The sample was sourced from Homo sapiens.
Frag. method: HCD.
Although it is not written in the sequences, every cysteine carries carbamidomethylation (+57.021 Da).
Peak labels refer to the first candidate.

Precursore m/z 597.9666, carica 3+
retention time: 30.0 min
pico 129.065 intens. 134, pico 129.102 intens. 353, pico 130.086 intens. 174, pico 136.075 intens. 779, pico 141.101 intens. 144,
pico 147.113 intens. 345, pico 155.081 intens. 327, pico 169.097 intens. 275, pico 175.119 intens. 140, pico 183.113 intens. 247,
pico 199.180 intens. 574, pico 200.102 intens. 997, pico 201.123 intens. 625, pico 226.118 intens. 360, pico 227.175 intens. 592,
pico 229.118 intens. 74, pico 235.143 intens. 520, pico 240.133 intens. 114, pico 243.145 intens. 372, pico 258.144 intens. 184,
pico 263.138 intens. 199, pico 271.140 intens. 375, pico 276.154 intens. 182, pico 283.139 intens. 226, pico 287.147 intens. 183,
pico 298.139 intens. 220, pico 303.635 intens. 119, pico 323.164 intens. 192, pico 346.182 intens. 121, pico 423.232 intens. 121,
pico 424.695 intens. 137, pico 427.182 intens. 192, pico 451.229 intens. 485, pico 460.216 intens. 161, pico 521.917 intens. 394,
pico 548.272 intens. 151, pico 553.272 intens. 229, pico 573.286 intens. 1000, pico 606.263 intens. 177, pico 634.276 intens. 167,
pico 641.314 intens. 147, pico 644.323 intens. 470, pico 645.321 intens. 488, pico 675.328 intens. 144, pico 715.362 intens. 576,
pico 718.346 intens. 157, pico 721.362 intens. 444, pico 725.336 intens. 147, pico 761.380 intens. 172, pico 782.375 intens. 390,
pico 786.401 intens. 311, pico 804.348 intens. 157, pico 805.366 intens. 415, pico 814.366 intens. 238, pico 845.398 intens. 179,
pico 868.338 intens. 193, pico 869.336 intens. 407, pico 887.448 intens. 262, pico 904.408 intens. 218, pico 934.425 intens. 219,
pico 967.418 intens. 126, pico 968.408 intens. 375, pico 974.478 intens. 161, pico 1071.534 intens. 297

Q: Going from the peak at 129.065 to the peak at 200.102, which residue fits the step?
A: Taking the difference yields 71.037, in agreement with alanine (A), residue mass 71.037.

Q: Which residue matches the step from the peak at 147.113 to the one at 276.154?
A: Observed 129.041, residue mass 129.043, matched to glutamate (E).

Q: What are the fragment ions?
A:
y1 +K	147.11
y2 +E	276.15
y5 +PAE	573.29
y5^2	287.15
y6 +A	644.32
y7 +A	715.36
y8 +A	786.40
y9 +T	887.45
y10 +S	974.48
y11 +P	1071.53
y17^2	761.38
b2 +AG	129.07
b3 +A	200.10
b4 +A	271.14
b8	553.27
b10 +PA	721.36
y1-H2O	129.10
y1-NH3	130.09
y2-H2O	258.14
a4	243.15
int. PAG	226.12
int. AAP	240.13
int. PAGG	283.14
int. PAE	298.14
int. PAEE	427.18
int. PAGGPA	451.23

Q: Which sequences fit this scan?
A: AGAAPAGGPAPSTAAAPAEEK (prob. 99%)

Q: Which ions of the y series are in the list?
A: y1, y2, y5, y6, y7, y8, y9, y10, y11 and y17.

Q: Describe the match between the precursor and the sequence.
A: The m/z calculates to 597.9672, so the error is -1.1 ppm.

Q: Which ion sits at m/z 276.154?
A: Peak m/z 276.154 -> y2: the last 2 residues (EK), charge 1+.

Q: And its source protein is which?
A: Large ribosomal subunit protein P1 (RPLP1, P05386), residues 72 to 92.